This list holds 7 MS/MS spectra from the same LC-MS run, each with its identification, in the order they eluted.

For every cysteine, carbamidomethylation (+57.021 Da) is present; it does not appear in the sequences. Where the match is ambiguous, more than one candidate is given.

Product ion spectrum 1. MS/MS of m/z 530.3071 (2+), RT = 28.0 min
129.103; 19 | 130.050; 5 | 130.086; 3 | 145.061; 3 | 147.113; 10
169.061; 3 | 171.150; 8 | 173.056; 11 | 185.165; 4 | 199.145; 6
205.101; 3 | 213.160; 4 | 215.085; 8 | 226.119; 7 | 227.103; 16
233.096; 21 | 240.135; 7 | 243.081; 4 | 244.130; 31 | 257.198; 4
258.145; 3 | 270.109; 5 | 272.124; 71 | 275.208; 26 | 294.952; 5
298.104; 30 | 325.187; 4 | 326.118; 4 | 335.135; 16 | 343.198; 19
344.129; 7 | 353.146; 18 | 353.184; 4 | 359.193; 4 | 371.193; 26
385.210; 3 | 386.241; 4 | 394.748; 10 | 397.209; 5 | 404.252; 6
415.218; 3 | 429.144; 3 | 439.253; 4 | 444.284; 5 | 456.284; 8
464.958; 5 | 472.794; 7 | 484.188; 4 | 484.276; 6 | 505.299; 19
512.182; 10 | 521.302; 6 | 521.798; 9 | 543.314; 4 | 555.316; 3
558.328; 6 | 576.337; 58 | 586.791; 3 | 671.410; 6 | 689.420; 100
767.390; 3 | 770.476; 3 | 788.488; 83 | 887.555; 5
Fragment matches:
m/z 147.113: y1
m/z 275.208: y2
m/z 404.252: y3
m/z 505.299: y4
m/z 576.337: y5
m/z 689.420: y6
m/z 788.488: y7
m/z 394.748: y7(2+)
m/z 887.555: y8
m/z 444.284: y8(2+)
m/z 472.794: y9(2+)
m/z 173.056: b2
m/z 272.124: b3
m/z 371.193: b4
m/z 484.276: b5
m/z 555.316: b6
m/z 129.103: y1-H2O
m/z 130.086: y1-NH3
m/z 257.198: y2-H2O
m/z 386.241: y3-H2O
m/z 558.328: y5-H2O
m/z 671.410: y6-H2O
m/z 770.476: y7-H2O
m/z 353.184: b4-H2O
m/z 767.390: b8-H2O
m/z 145.061: a2
m/z 244.130: a3
m/z 343.198: a4
m/z 456.284: a5
m/z 521.302: parent-H2O(2+)
m/z 521.798: parent-NH3(2+)
m/z 171.150: VV-CO internal
m/z 185.165: VL-CO internal
m/z 199.145: VV internal
m/z 213.160: VL internal
m/z 240.135: EK-H2O internal
m/z 258.145: EK internal
m/z 359.193: TEK internal
m/z 415.218: LATE internal
First choice: N[Deamidated]GVVLATEKK (0.99)
Error: +2.3 ppm
Protein match: Proteasome subunit alpha type-2 (PSMA2, P25787)
Stretches of unproven order: none

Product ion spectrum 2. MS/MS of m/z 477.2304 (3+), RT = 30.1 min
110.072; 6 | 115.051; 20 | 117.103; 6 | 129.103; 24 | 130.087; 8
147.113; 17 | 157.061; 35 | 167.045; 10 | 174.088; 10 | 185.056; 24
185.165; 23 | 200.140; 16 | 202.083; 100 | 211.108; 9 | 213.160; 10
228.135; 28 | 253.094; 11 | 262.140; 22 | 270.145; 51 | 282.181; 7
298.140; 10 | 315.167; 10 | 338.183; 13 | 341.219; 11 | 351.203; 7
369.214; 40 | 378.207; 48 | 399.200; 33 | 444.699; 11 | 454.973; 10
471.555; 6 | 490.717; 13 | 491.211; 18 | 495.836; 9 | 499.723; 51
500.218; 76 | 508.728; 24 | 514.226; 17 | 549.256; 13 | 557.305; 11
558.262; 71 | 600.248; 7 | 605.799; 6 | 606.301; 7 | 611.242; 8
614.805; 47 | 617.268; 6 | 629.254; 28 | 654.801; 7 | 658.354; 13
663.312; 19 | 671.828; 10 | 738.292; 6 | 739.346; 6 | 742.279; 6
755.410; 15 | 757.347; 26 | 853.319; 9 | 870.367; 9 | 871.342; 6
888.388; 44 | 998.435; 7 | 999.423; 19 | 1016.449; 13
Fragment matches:
m/z 147.113: y1
m/z 262.140: y2
m/z 399.200: y3
m/z 514.226: y4
m/z 629.254: y5
m/z 757.347: y6
m/z 888.388: y7
m/z 444.699: y7(2+)
m/z 1016.449: y8
m/z 508.728: y8(2+)
m/z 558.262: y9(2+)
m/z 614.805: y10(2+)
m/z 671.828: y11(2+)
m/z 202.083: b2
m/z 315.167: b3
m/z 129.103: y1-H2O
m/z 130.087: y1-NH3
m/z 611.242: y5-H2O
m/z 998.435: y8-H2O
m/z 999.423: y8-NH3
m/z 499.723: y8-H2O(2+)
m/z 500.218: y8-NH3(2+)
m/z 549.256: y9-H2O(2+)
m/z 605.799: y10-H2O(2+)
m/z 663.312: y11-NH3(2+)
m/z 185.056: b2-NH3
m/z 298.140: b3-NH3
m/z 174.088: a2
m/z 471.555: parent-NH3(3+)
m/z 185.165: IV-CO internal
m/z 200.140: NI-CO internal
m/z 213.160: IV internal
m/z 228.135: NI internal
m/z 253.094: DH internal
m/z 341.219: IVQ internal
m/z 110.072: immonium H
m/z 606.301: y10-H2O(2+) 13C
First choice: SNIVQMKDDHDK (0.99)
Error: +1.8 ppm
Protein match: Proteasome subunit beta type-2 (PSMB2, P49721)
Stretches of unproven order: none

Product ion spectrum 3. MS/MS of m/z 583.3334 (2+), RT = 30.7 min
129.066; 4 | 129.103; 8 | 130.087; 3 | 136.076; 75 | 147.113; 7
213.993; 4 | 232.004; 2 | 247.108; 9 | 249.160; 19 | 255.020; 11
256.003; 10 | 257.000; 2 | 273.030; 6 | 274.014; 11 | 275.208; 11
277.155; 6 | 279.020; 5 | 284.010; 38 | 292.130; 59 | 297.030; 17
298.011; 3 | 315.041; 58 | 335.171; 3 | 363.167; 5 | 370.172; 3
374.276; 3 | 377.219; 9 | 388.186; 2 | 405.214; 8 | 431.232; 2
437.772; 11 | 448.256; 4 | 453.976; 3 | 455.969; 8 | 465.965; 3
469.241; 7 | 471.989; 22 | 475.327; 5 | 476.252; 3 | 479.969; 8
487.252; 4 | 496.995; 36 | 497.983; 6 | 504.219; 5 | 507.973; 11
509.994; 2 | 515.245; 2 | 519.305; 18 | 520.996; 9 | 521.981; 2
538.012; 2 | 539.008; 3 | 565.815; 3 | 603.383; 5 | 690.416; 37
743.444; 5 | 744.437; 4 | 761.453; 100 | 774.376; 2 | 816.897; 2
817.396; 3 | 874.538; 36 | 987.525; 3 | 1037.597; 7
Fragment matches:
m/z 147.113: y1
m/z 275.208: y2
m/z 374.276: y3
m/z 475.327: y4
m/z 603.383: y5
m/z 690.416: y6
m/z 761.453: y7
m/z 874.538: y8
m/z 437.772: y8(2+)
m/z 1037.597: y9
m/z 519.305: y9(2+)
m/z 129.066: b2
m/z 292.130: b3
m/z 405.214: b4
m/z 476.252: b5
m/z 129.103: y1-H2O
m/z 130.087: y1-NH3
m/z 743.444: y7-H2O
m/z 774.376: b8-H2O
m/z 377.219: a4
m/z 448.256: a5
m/z 249.160: YI-CO internal
m/z 277.155: YI internal
m/z 388.186: ASQT internal
m/z 136.076: immonium Y
First choice: GAYIASQTVKK (0.99)
Error: +1.7 ppm
Protein match: Proteasome subunit beta type-5 (PSMB5, P28074)
Stretches of unproven order: G1-A2

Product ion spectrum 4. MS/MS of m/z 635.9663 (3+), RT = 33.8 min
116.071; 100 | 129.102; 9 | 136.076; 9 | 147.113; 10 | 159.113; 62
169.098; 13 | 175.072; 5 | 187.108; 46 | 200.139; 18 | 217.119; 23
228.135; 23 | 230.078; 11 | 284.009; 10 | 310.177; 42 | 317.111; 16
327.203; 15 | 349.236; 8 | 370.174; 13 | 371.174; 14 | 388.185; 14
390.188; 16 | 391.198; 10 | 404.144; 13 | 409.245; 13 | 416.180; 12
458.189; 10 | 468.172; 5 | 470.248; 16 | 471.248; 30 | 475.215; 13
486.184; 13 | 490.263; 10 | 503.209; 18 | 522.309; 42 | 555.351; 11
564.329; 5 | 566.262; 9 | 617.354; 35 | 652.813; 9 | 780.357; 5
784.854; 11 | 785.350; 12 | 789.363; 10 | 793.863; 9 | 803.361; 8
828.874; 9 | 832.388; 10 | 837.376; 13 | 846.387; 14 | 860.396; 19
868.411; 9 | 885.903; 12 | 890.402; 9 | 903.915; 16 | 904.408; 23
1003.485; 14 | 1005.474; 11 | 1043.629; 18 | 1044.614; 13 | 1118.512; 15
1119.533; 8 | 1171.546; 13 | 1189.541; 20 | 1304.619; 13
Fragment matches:
m/z 116.071: y1
m/z 217.119: y2
m/z 868.411: y8
m/z 1005.474: y9
m/z 1304.619: y12
m/z 652.813: y12(2+)
m/z 860.396: y16(2+)
m/z 903.915: y17(2+)
m/z 187.108: b2
m/z 503.209: b5
m/z 169.098: b2-H2O
m/z 486.184: b5-NH3
m/z 159.113: a2
m/z 475.215: a5
m/z 317.111: SDN internal
m/z 404.144: SSDN internal
m/z 416.180: SDNV internal
m/z 136.076: immonium Y
First choice: VSSDNVADLHEKYSGSTP (0.90)
Error: +1.0 ppm
Protein match: Proteasome subunit beta type-5 (PSMB5, P28074)
Stretches of unproven order: S3-N5, A7-L9, E11-S16

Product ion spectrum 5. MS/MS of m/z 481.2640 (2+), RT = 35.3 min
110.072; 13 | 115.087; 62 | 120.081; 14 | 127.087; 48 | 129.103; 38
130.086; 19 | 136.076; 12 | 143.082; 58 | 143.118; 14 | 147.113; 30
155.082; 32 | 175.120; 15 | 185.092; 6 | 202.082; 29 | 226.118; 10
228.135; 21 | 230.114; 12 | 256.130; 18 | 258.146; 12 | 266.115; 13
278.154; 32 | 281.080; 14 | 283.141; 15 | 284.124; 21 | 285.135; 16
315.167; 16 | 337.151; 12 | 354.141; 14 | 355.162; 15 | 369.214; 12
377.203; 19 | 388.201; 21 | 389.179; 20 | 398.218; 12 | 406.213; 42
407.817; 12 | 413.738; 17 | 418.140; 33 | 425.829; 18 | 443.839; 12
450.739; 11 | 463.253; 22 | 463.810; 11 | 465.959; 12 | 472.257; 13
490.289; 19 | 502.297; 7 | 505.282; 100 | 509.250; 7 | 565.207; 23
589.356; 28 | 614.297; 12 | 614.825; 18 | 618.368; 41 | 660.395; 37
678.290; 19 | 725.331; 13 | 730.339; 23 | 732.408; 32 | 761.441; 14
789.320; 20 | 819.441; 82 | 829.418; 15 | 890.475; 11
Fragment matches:
m/z 147.113: y1
m/z 278.154: y2
m/z 406.213: y3
m/z 505.282: y4
m/z 618.368: y5
m/z 732.408: y6
m/z 819.441: y7
m/z 890.475: y8
m/z 143.082: b2
m/z 230.114: b3
m/z 129.103: y1-H2O
m/z 130.086: y1-NH3
m/z 388.201: y3-H2O
m/z 115.087: a2
m/z 472.257: parent-H2O(2+)
m/z 315.167: SNI internal
First choice: AASNIVQMK (0.90)
Error: +7.5 ppm
Protein match: Proteasome subunit beta type-2 (PSMB2, P49721)
Stretches of unproven order: none

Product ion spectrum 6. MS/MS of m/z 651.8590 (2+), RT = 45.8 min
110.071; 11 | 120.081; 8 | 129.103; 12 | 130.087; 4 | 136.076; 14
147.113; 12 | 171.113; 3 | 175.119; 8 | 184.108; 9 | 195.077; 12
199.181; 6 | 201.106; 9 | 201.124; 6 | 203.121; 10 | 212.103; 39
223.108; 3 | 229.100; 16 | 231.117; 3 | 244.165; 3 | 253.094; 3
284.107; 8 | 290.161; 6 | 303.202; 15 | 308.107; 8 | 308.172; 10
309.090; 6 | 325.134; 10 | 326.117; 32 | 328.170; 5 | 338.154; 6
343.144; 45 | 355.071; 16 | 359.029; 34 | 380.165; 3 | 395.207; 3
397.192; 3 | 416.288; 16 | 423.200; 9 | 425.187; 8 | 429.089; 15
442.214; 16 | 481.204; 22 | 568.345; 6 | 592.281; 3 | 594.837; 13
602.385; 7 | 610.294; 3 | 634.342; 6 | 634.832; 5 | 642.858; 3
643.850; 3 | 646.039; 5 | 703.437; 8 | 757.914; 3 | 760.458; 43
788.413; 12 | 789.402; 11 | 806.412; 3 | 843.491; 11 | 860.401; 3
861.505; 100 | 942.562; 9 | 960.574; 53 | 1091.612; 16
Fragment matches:
m/z 147.113: y1
m/z 303.202: y3
m/z 416.288: y4
m/z 602.385: y6
m/z 703.437: y7
m/z 760.458: y8
m/z 861.505: y9
m/z 960.574: y10
m/z 1091.612: y11
m/z 594.837: y12(2+)
m/z 212.103: b2
m/z 343.144: b3
m/z 442.214: b4
m/z 129.103: y1-H2O
m/z 130.087: y1-NH3
m/z 843.491: y9-H2O
m/z 942.562: y10-H2O
m/z 195.077: b2-NH3
m/z 325.134: b3-H2O
m/z 326.117: b3-NH3
m/z 425.187: b4-NH3
m/z 184.108: a2
m/z 642.858: parent-H2O(2+)
m/z 171.113: LG internal
m/z 201.106: PM-CO internal
m/z 201.124: VT internal
m/z 203.121: MV-CO internal
m/z 229.100: PM internal
m/z 231.117: MV internal
m/z 328.170: PMV internal
First choice: NPMVTGTSVLGVK (0.99)
Error: +1.6 ppm
Protein match: Proteasome subunit beta type-4 (PSMB4, P28070)
Stretches of unproven order: S8-V9, G11-V12

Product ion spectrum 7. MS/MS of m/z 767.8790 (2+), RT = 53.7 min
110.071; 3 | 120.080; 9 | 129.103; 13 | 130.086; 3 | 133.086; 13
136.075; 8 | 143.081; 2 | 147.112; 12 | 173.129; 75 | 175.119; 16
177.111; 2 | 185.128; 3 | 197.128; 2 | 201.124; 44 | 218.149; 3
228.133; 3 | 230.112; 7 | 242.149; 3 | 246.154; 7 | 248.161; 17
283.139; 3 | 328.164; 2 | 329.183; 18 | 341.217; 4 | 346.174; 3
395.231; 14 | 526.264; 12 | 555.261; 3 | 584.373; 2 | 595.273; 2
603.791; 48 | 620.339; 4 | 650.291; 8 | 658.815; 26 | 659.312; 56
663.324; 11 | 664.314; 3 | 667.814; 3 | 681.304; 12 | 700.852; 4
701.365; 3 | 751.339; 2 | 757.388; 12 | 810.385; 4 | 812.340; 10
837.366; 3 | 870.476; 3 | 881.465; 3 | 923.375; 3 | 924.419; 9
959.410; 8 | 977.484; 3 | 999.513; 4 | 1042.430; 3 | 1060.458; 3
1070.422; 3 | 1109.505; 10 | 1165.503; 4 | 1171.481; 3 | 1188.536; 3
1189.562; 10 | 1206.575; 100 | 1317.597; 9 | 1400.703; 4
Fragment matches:
m/z 147.112: y1
m/z 248.161: y2
m/z 395.231: y3
m/z 526.264: y4
m/z 663.324: y5
m/z 810.385: y6
m/z 1109.505: y9
m/z 555.261: y9(2+)
m/z 1206.575: y10
m/z 603.791: y10(2+)
m/z 667.814: y11(2+)
m/z 201.124: b2
m/z 329.183: b3
m/z 129.103: y1-H2O
m/z 130.086: y1-NH3
m/z 1189.562: y10-NH3
m/z 595.273: y10-NH3(2+)
m/z 1317.597: y11-NH3
m/z 658.815: y11-H2O(2+)
m/z 659.312: y11-NH3(2+)
m/z 173.129: a2
m/z 228.133: VQ internal
m/z 283.139: QPG internal
m/z 681.304: PGQNFH internal
m/z 110.071: immonium H
m/z 120.080: immonium F
First choice: TVQPGQNFHMFTK (0.99)
Error: +2.4 ppm
Protein match: Proteasome subunit alpha type-5 (PSMA5, P28066)
Stretches of unproven order: T1-V2, G5-N7
Probable co-eluting peptide: TDMTTQLISSNLELHSLSTGR (3+, m/z 768.72): y1 175.119, y6 620.339, y7 757.388, y8 870.476, y9 999.513, y13 1400.703

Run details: Sample source (organism): Homo sapiens. Fragmentation by HCD.